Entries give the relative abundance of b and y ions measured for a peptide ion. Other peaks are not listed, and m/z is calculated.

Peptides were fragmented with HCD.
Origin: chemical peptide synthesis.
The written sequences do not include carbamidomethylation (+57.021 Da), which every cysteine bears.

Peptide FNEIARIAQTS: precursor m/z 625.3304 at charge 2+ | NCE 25
106.050 -> I=9 = y1,
207.098 -> I=96 = y2,
262.119 -> I=100 = b2,
335.156 -> I=26 = y3,
366.195 -> I=2 = b6^2+,
391.161 -> I=90 = b3,
406.193 -> I=7 = y4,
422.737 -> I=3 = b7^2+,
458.256 -> I=11 = b8^2+,
494.775 -> I=1 = y9^2+,
504.245 -> I=16 = b4,
519.277 -> I=4 = y5,
522.285 -> I=39 = b9^2+,
551.796 -> I=2 = y10^2+,
572.809 -> I=36 = b10^2+,
575.282 -> I=4 = b5,
675.378 -> I=20 = y6,
731.383 -> I=17 = b6,
746.416 -> I=69 = y7,
844.468 -> I=21 = b7,
859.500 -> I=42 = y8,
915.505 -> I=45 = b8,
988.542 -> I=47 = y9,
1043.563 -> I=56 = b9,
1102.585 -> I=8 = y10,
1144.611 -> I=2 = b10

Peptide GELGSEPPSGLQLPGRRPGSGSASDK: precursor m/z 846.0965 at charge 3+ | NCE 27
187.071 -> I=7 = b2,
300.155 -> I=5 = b3,
357.177 -> I=4 = b4,
444.209 -> I=2 = b5,
573.251 -> I=5 = b6,
885.466 -> I=2 = y18^2+,
933.993 -> I=11 = y19^2+,
982.519 -> I=100 = y20^2+,
1047.040 -> I=13 = y21^2+,
1090.556 -> I=10 = y22^2+,
1119.067 -> I=27 = y23^2+,
1175.609 -> I=6 = y24^2+,
1195.588 -> I=2 = b25^2+

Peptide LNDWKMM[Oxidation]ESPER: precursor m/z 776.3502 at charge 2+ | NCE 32
175.119 -> I=30 = y1,
228.134 -> I=33 = b2,
304.162 -> I=4 = y2,
343.161 -> I=100 = b3,
401.214 -> I=39 = y3,
488.246 -> I=56 = y4,
512.234 -> I=31 = y8^2+,
529.241 -> I=15 = b4,
605.273 -> I=52 = y9^2+,
617.289 -> I=32 = y5,
662.787 -> I=24 = y10^2+,
719.808 -> I=24 = y11^2+,
764.324 -> I=40 = y6,
788.376 -> I=11 = b6,
895.365 -> I=82 = y7,
935.411 -> I=2 = b7,
1023.460 -> I=44 = y8,
1064.454 -> I=3 = b8,
1151.486 -> I=3 = b9,
1209.539 -> I=12 = y9,
1324.566 -> I=12 = y10

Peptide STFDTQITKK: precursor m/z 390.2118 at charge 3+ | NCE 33
147.113 -> I=100 = y1,
189.087 -> I=63 = b2,
275.208 -> I=55 = y2,
359.727 -> I=23 = y6^2+,
376.255 -> I=82 = y3,
417.240 -> I=15 = y7^2+,
489.340 -> I=58 = y4,
490.774 -> I=11 = y8^2+,
617.398 -> I=15 = y5,
718.446 -> I=55 = y6,
833.473 -> I=68 = y7

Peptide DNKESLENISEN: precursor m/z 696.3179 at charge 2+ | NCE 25
133.061 -> I=100 = y1,
230.077 -> I=8 = b2,
262.103 -> I=33 = y2,
349.135 -> I=88 = y3,
358.172 -> I=9 = b3,
408.690 -> I=1 = b7^2+,
462.219 -> I=17 = y4,
465.712 -> I=14 = b8^2+,
487.215 -> I=19 = b4,
522.254 -> I=17 = b9^2+,
565.770 -> I=12 = b10^2+,
574.247 -> I=17 = b5,
576.262 -> I=20 = y5,
630.291 -> I=6 = b11^2+,
687.331 -> I=31 = b6,
705.305 -> I=12 = y6,
816.373 -> I=25 = b7,
818.389 -> I=5 = y7,
905.421 -> I=3 = y8,
930.416 -> I=27 = b8,
1034.464 -> I=2 = y9,
1043.500 -> I=40 = b9,
1130.532 -> I=14 = b10,
1162.559 -> I=4 = y10,
1259.575 -> I=10 = b11

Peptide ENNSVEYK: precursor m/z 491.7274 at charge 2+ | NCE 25
147.113 -> I=51 = y1,
244.093 -> I=16 = b2,
310.176 -> I=100 = y2,
358.136 -> I=2 = b3,
370.185 -> I=9 = y6^2+,
427.206 -> I=2 = y7^2+,
439.219 -> I=98 = y3,
445.168 -> I=2 = b4,
538.287 -> I=58 = y4,
625.319 -> I=55 = y5,
739.362 -> I=56 = y6,
853.405 -> I=8 = y7

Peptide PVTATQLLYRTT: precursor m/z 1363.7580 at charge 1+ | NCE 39
197.128 -> I=93 = b2,
298.176 -> I=100 = b3,
369.213 -> I=63 = b4,
377.214 -> I=9 = y3,
470.261 -> I=46 = b5,
540.278 -> I=7 = y4,
598.320 -> I=57 = b6,
653.362 -> I=8 = y5,
711.404 -> I=51 = b7,
766.446 -> I=7 = y6,
824.488 -> I=13 = b8,
1143.652 -> I=14 = b10

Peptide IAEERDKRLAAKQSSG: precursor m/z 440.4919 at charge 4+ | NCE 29
163.071 -> I=2 = y2,
185.128 -> I=2 = b2,
250.103 -> I=1 = y3,
482.599 -> I=7 = y13^3+,
523.309 -> I=35 = y10^2+,
525.613 -> I=21 = y14^3+,
549.292 -> I=100 = y15^3+

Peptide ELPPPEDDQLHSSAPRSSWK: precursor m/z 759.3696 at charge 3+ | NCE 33
147.113 -> I=9 = y1,
243.134 -> I=16 = b2,
340.187 -> I=1 = b3,
503.259 -> I=3 = y9^2+,
507.256 -> I=1 = y4,
571.789 -> I=15 = y10^2+,
636.299 -> I=7 = b11^2+,
692.360 -> I=6 = y12^2+,
749.873 -> I=7 = y13^2+,
760.410 -> I=16 = y6,
778.362 -> I=3 = b7,
807.387 -> I=12 = y14^2+,
831.447 -> I=7 = y7,
871.908 -> I=9 = y15^2+,
918.479 -> I=16 = y8,
920.435 -> I=100 = y16^2+,
968.961 -> I=100 = y17^2+,
1005.511 -> I=34 = y9,
1017.487 -> I=33 = y18^2+,
1142.570 -> I=18 = y10,
1255.654 -> I=3 = y11

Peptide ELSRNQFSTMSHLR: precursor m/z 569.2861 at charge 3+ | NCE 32
175.119 -> I=31 = y1,
213.135 -> I=7 = y3^2+,
243.134 -> I=8 = b2,
256.651 -> I=12 = y4^2+,
288.203 -> I=16 = y2,
322.171 -> I=12 = y5^2+,
364.688 -> I=8 = b6^2+,
372.695 -> I=16 = y6^2+,
416.211 -> I=11 = y7^2+,
425.262 -> I=24 = y3,
438.222 -> I=6 = b7^2+,
481.738 -> I=2 = b8^2+,
512.294 -> I=96 = y4,
532.262 -> I=3 = b9^2+,
600.310 -> I=14 = b5,
643.334 -> I=75 = y5,
688.846 -> I=6 = y11^2+,
728.369 -> I=51 = b6,
732.362 -> I=100 = y12^2+,
744.382 -> I=80 = y6,
766.370 -> I=2 = b13^2+,
788.904 -> I=16 = y13^2+,
831.414 -> I=96 = y7,
875.437 -> I=14 = b7,
962.469 -> I=9 = b8,
978.483 -> I=16 = y8,
1063.517 -> I=8 = b9,
1281.589 -> I=3 = b11